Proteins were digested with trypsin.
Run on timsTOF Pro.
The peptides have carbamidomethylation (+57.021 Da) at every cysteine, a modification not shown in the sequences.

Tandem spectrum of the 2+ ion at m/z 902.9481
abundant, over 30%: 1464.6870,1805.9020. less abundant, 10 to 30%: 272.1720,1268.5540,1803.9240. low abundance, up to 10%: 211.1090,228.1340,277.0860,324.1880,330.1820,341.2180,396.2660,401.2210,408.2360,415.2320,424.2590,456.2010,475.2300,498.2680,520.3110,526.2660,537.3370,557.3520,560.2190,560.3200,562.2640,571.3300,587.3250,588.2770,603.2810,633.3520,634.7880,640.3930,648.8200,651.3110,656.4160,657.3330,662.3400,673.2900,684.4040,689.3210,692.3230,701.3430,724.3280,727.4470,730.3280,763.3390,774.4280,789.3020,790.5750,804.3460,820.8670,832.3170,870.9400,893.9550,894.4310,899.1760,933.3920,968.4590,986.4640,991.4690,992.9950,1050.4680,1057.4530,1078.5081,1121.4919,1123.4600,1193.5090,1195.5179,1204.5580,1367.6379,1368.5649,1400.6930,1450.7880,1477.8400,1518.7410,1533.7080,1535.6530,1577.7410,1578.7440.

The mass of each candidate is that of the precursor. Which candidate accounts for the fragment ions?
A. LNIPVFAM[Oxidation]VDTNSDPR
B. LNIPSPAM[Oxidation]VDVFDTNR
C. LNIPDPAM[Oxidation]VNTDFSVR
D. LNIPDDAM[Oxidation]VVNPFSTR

Option A.

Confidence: very high, 99%
Assigned peaks: 211.1090: b2-NH3 | 228.1340: b2 | 272.1720: y2 | 324.1880: b3-NH3 | 341.2180: b3 | 415.2320: int(PVFA) | 520.3110: b5-NH3 | 537.3370: b5 | 588.2770: y5 | 634.7880: y11++ | 656.4160: a6 | 684.4040: b6 | 689.3210: y6 | 724.3280: y13-NH3++ | 804.3460: y7 | 893.9550: p-H2O++ | 894.4310: p-NH3++ | 1050.4680: y9 | 1121.4919: y10 | 1204.5580: y11-CH4SO | 1268.5540: y11 | 1367.6379: y12 | 1400.6930: b13-H2O | 1464.6870: y13 | 1533.7080: b14 | 1577.7410: y14 | 1578.7440: y14 isotope